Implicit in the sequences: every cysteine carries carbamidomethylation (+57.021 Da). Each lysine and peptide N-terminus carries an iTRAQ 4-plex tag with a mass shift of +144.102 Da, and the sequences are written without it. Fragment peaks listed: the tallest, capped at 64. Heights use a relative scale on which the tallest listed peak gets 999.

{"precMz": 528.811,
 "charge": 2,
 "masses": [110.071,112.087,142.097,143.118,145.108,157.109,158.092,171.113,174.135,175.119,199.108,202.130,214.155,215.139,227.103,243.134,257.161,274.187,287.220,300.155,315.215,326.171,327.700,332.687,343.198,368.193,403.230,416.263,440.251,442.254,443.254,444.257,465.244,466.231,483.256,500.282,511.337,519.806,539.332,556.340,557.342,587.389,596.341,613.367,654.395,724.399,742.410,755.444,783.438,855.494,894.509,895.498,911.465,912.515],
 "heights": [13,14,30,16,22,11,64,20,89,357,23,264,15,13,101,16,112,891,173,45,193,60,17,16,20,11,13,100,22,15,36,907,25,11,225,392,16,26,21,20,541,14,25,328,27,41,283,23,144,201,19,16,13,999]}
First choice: GIEIPEVR (0.99)
Mods: only the fixed ones
Theoretical neutral mass: 1055.6097 Da
From protein: Dihydrolipoyl dehydrogenase, mitochondrial (Dld, O08749)
Position in protein: 110-117
Precursor neutral mass: 1055.607 Da
Residues the ladder does not order: none
Interpreted peaks:
y1: 175.119
y2: 274.187
y3: 403.230
y4: 500.282
y5: 613.367
y6: 742.410
y7: 855.494
b1: 202.130
b2: 315.215
b3: 444.257
b4: 557.342
b5: 654.395
b6: 783.438
y1-H2O: 157.109
y1-NH3: 158.092
y2-NH3: 257.161
y4-NH3: 483.256
y5-NH3: 596.341
y6-H2O: 724.399
b4-H2O: 539.332
a1: 174.135
a2: 287.220
a3: 416.263
a6: 755.444
parent-H2O 2+: 519.806
internal PE-CO: 199.108
internal IE-CO: 215.139
internal PE: 227.103
internal IE: 243.134
internal PEV: 326.171
immonium R-NH3: 112.087
tag ion: 145.108

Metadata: The sample was taken from Mus musculus. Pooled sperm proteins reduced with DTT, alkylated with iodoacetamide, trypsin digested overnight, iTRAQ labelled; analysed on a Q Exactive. The sample: material: sperm; itraq mix: Cmtm4 knockout and wild type. The sample was digested using trypsin. MS used: Q Exactive.